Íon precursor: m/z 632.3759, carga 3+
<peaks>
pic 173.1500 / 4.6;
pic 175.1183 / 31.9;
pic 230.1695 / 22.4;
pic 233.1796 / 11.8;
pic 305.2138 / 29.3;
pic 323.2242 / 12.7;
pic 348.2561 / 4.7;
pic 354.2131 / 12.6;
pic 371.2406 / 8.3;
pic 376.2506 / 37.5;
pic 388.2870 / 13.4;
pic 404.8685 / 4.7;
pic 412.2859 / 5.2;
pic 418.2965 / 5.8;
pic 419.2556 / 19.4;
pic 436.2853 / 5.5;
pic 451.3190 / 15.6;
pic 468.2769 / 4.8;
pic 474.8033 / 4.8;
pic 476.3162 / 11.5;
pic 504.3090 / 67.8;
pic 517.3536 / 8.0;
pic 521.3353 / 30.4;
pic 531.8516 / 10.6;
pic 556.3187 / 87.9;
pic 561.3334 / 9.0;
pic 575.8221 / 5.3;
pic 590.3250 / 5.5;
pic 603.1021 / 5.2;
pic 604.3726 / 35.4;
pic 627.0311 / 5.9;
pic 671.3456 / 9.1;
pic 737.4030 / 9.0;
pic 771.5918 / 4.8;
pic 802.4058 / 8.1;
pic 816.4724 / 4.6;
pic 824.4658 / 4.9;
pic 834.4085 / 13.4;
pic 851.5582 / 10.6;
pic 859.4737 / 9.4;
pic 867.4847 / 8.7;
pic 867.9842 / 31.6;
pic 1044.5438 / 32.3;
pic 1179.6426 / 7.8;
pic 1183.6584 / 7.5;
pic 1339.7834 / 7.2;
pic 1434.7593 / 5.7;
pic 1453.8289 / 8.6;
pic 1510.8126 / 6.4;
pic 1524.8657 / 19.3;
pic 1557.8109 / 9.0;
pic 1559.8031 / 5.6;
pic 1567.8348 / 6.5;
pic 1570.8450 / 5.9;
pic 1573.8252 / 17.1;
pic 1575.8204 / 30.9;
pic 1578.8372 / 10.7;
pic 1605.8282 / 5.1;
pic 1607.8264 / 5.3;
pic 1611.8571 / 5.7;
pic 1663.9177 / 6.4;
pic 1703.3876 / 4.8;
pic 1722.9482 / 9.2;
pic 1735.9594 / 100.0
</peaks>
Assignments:
y1: 175.1183
whole tag: 305.2138
y3-NH3: 354.2131
y3: 371.2406
b1: 419.2556
y6: 556.3187
b5-NH3++: 604.3726
y7: 671.3456
y8: 834.4085
b2: 851.5582
y10: 1044.5438
b6: 1339.7834
b8: 1453.8289
b9: 1524.8657
Top hit: (tmtpro)-NK(tmtpro)PIYDGGAPVR, probability 90%
PTMs: a TMTpro tag on the N-terminus and a TMTpro tag on K2 | Formula: C73[13C]14H141N19[15N]4O23 | Share of listed intensity explained: 34% | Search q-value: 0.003 | Taxon: Mus musculus | Neutral mass: 1894.106 Da | Termini: one end was not made by the enzyme

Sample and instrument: The biological source of the sample is Mus musculus. Conditions of this sample: strain: C57BL/6J; genotype: wild type; mixed in run: ages 6, 15, 24 and 30 months. The peptides come from proteins digested with trypsin. Spectra were acquired on Orbitrap Fusion Lumos.